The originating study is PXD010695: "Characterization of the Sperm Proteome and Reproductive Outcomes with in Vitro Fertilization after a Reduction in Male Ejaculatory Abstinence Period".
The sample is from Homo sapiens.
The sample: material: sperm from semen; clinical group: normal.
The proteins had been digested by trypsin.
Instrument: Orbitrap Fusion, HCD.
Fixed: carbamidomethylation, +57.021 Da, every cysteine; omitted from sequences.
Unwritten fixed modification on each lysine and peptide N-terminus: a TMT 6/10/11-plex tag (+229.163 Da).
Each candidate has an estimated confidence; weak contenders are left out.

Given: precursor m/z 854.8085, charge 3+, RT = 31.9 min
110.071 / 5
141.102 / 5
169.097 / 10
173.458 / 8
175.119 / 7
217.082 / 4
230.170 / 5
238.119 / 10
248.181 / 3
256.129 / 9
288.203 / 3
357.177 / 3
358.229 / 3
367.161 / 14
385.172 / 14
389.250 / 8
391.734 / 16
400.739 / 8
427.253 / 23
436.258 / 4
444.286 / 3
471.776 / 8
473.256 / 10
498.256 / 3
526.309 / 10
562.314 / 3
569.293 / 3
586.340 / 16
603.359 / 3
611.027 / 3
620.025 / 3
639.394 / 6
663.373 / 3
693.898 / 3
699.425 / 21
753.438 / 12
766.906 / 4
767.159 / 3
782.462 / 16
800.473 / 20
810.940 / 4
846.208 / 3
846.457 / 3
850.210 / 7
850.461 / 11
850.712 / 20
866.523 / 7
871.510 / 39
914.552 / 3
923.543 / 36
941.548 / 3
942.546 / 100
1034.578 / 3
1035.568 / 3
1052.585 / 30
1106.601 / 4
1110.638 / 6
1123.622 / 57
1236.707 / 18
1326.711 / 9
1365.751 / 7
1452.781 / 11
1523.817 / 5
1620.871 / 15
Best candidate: QDLLTAAPASEIAEGLNLHTIR - firm
Mods: only the fixed ones | Molecular formula: C109[13C]4H189N30[15N]O36 | Matched intensity: 78% | Protein match: ADP-ribosylation factor-like protein 3 (ARL3, P36405) | Observed mass: 2561.404 Da | Residues the ladder does not order: none
Labelled peaks: 175.119 (y1), 288.203 (y2), 389.250 (y3), 526.309 (y4), 639.394 (y5), 753.438 (y6), 866.523 (y7), 923.543 (y8), 1052.585 (y9), 1123.622 (y10), 562.314 (y10^2), 1236.707 (y11), 1365.751 (y12), 1452.781 (y13), 1523.817 (y14), 1620.871 (y15), 810.940 (y15^2), 846.457 (y16^2), 358.229 (b1), 473.256 (b2), 586.340 (b3), 699.425 (b4), 800.473 (b5), 871.510 (b6), 942.546 (b7), 1110.638 (b9), 1326.711 (b11), 1034.578 (y9-H2O), 1035.568 (y9-NH3), 1106.601 (y10-NH3), 782.462 (b5-H2O), 914.552 (a7), 141.102 (int AP-CO), 169.097 (int AP), 217.082 (int SE), 238.119 (int PAS-H2O), 256.129 (int PAS), 385.172 (int PASE), 498.256 (int PASEI), 569.293 (int PASEIA), 110.071 (H immonium), 230.170 (tag ion)